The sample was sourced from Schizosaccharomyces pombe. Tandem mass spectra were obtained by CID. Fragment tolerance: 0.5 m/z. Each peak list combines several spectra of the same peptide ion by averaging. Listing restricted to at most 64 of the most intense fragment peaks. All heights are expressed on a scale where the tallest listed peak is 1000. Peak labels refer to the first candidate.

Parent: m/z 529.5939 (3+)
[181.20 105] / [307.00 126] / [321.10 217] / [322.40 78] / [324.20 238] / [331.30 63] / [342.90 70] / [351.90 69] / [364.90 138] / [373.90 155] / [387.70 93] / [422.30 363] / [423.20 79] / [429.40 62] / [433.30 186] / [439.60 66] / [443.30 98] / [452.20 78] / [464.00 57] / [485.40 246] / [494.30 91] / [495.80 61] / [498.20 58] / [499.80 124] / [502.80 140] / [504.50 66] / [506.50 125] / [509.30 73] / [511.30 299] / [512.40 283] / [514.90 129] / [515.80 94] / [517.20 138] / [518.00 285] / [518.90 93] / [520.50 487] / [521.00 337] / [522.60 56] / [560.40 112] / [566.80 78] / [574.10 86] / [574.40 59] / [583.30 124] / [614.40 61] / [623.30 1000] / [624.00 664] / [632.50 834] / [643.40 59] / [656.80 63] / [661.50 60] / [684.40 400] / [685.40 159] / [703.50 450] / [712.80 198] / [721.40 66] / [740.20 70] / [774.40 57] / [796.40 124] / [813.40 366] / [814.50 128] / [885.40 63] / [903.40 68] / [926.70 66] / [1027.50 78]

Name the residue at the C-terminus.
Lysine [K].

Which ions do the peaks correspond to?
  324.20 b2
  331.30 b5++
  342.90 y5++
  387.70 b6++
  422.30 y3
  423.20 b3
  443.30 b7-H2O++
  452.20 b7++
  464.00 y7++
  560.40 b4
  583.30 b9++ or y9++
  632.50 y10++
  656.80 b10++
  684.40 y5
  685.40 y5 isotope
  703.50 y11-H2O++
  712.80 y11++ or b11-NH3++
  774.40 b6
  796.40 y6-NH3
  813.40 y6
  814.50 y6 isotope
  885.40 b7-H2O
  903.40 b7
  1027.50 y8

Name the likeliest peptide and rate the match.
YC(+57.02)VHTLEYVFQK - secure

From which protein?
Myosin-52 (myo52, O94477), residues 1165 to 1176.